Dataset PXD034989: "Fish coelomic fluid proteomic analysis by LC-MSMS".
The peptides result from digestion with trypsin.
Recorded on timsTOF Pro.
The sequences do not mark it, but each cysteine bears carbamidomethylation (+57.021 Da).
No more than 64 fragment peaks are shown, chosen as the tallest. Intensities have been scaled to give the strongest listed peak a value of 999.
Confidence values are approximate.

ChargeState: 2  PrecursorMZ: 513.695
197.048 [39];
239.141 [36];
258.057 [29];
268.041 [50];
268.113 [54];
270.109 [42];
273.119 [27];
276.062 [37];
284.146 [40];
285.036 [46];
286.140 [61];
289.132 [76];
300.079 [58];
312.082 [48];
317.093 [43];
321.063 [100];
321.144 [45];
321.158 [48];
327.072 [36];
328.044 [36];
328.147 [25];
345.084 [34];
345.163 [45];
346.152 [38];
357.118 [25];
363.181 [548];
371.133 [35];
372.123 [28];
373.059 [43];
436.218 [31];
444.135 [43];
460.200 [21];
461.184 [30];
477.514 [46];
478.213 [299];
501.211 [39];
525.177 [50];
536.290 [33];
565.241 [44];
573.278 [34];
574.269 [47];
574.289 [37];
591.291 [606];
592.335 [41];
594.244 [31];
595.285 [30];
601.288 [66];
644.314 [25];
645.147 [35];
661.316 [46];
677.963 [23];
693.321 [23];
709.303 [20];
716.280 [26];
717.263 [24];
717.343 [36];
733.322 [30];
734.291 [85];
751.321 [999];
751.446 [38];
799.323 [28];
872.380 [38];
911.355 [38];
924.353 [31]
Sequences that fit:
1. DCCLDGMR, 0.99
Modified residues: only the fixed ones | Chemical formula: C37H63N13O15S3 | Theoretical neutral mass: 1025.3729 Da | Bonds covered: 5 of 7 | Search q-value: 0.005 | Measured neutral mass: 1025.375 Da | Stretches of unproven order: G6-R8
Ions assigned:
363.18,y3
478.21,y4
591.29,y5
751.32,y6
911.36,y7
276.06,b2
289.13,y2-NH3
346.15,y3-NH3
460.20,y4-H2O
461.18,y4-NH3
573.28,y5-H2O
574.27,y5-NH3
734.29,y6-NH3
258.06,b2-H2O
286.14,internal-LDG